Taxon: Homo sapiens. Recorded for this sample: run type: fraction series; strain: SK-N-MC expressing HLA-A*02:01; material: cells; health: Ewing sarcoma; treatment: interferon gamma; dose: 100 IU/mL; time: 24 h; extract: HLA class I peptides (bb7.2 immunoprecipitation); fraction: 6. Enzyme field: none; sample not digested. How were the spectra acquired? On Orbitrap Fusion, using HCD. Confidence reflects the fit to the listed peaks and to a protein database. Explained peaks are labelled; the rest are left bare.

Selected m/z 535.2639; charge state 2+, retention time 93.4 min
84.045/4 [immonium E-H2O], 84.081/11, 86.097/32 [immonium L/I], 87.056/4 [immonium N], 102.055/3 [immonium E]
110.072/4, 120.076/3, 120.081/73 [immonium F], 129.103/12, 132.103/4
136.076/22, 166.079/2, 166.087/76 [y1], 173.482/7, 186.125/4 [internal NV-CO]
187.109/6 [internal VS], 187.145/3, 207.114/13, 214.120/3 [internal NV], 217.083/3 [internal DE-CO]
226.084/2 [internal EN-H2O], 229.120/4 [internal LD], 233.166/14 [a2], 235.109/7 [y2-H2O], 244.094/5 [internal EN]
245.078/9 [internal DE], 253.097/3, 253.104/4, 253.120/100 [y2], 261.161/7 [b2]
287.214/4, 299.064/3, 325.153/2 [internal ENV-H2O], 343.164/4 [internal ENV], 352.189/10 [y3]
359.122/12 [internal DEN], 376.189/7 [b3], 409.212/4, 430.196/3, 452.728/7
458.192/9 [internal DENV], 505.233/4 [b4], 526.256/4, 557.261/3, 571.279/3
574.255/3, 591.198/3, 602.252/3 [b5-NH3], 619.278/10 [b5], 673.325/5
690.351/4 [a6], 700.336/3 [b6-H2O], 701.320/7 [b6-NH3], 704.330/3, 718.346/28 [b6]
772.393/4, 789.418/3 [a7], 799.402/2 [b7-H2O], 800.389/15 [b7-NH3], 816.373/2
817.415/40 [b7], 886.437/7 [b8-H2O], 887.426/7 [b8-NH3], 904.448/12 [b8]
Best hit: FLDENVVSF
Confidence in the match: 99%
Other possibilities: -
PTMs: none
Theoretical neutral mass: 1068.5128 Da
Precursor mass error: +0.4 ppm
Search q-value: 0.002
Species: Homo sapiens
Observed mass: 1068.513 Da
Stretches of unproven order: F1-L2